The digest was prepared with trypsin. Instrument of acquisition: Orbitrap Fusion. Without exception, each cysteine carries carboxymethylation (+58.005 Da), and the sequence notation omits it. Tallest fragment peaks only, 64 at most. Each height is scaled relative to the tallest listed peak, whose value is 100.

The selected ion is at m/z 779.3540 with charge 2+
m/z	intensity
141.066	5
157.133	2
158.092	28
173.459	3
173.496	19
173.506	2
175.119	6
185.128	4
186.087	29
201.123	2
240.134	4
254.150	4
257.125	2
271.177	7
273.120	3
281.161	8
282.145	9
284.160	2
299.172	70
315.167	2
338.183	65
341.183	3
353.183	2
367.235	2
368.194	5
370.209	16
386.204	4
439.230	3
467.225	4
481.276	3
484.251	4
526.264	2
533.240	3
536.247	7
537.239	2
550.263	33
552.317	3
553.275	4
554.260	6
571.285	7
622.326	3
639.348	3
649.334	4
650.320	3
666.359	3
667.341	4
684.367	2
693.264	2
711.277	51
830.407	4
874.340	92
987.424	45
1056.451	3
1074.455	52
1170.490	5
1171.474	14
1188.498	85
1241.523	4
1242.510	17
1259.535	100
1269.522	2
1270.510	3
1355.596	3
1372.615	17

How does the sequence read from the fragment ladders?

The precursor m/z of 779.3540 at charge 2+ translates to a neutral mass of 1556.693 Da.

From the C-terminus, the y series, with water plus one proton (19.018) as its origin:
y1 175.119: +156.101 = R
y2 338.183: +163.064 = Y
y4 550.263: +212.080 = tentatively D + P, order unknown
y5 711.277: +161.014 = C(+58.01)
y6 874.340: +163.063 = Y
y7 987.424: +113.084 = L/I
y8 1074.455: +87.031 = S
y9 1188.498: +114.043 = N
y10 1259.535: +71.037 = A
y11 1372.615: +113.080 = L/I
Gap between the last y ion and the whole peptide (MH+): 185.09 = tentatively A + N, or G + Q, order unknown

b-ion ladder, read starting at the N-terminus, from a single proton (1.007):
b2 186.087: +185.080 = tentatively A + N, or G + Q, order unknown
b3 299.172: +113.085 = L/I
b4 370.209: +71.037 = A
b5 484.251: +114.042 = N
b6 571.285: +87.034 = S
b7 684.367: +113.082 = L/I

Combined: [185.080]LANSLYC[212.080]YR. These steps give only the mass of each gap. L stands for leucine or isoleucine, which have the same mass.

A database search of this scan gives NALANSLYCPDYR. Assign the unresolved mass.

NA weighs 185.080, for the gap of 185.080.
PD weighs 212.080, for the gap of 212.080.
The peptide's calculated mass is 1556.693 Da.

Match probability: 99%
Marked peaks: internal AL-CO 157.133 | a2+ 158.092 | y1+ 175.119 | internal AL 185.128 | b2+ 186.087 | internal SL 201.123 | a3+ 271.177 | internal ANS 273.120 | b3-H2O+ 281.161 | b3-NH3+ 282.145 | b3+ 299.172 | internal NSL 315.167 | y2+ 338.183 | b4-NH3+ 353.183 | b4+ 370.209 | internal LANS 386.204 | b5-NH3+ 467.225 | b5+ 484.251 | y4-NH3+ 533.240 | y4+ 550.263 | b6-H2O+ 553.275 | b6-NH3+ 554.260 | b6+ 571.285 | b7-H2O+ 666.359 | b7-NH3+ 667.341 | b7+ 684.367 | y5-H2O+ 693.264 | y5+ 711.277 | b8-NH3+ 830.407 | y6+ 874.340 | y7+ 987.424 | y8-H2O+ 1056.451 | y8+ 1074.455 | y9-H2O+ 1170.490 | y9-NH3+ 1171.474 | y9+ 1188.498 | y10-H2O+ 1241.523 | y10-NH3+ 1242.510 | y10+ 1259.535 | y11-NH3+ 1355.596 | y11+ 1372.615